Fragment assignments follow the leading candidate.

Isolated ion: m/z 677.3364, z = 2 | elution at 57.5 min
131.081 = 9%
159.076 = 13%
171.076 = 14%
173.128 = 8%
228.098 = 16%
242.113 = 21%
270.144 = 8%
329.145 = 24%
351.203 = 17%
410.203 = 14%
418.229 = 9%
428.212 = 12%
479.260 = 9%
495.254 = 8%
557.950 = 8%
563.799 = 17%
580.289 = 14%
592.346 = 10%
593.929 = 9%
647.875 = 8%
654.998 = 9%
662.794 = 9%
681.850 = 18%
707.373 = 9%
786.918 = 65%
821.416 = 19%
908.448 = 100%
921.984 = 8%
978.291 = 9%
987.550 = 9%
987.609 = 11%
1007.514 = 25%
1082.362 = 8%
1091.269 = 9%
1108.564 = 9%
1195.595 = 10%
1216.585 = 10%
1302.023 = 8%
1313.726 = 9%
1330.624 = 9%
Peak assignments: y3 at 351.203; y4 at 479.260; y5 at 592.346; y6 at 707.373; y7 at 821.416; y8 at 908.448; y9 at 1007.514; y10 at 1108.564; y11 at 1195.595; b2 at 159.076; y9-H2O 2+ at 495.254; b3-H2O at 228.098; b4-H2O at 329.145; b5-H2O at 428.212; a2 at 131.081
Best candidate: ASSTVSNDIQGFK [99%]
PTMs: none; Molecular formula: C57H92N16O22; Error: +0.8 ppm; Explained intensity: 47%; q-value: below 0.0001; Taxon: Chlamydomonas reinhardtii; Precursor neutral mass: 1352.658 Da

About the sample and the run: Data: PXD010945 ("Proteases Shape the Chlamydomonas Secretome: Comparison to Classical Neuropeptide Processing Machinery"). The sample was obtained from Chlamydomonas reinhardtii. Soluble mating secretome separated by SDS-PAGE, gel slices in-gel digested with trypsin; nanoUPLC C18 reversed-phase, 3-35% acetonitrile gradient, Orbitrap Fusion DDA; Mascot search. Protein cleavage by trypsin. The peptides were measured on Orbitrap Fusion.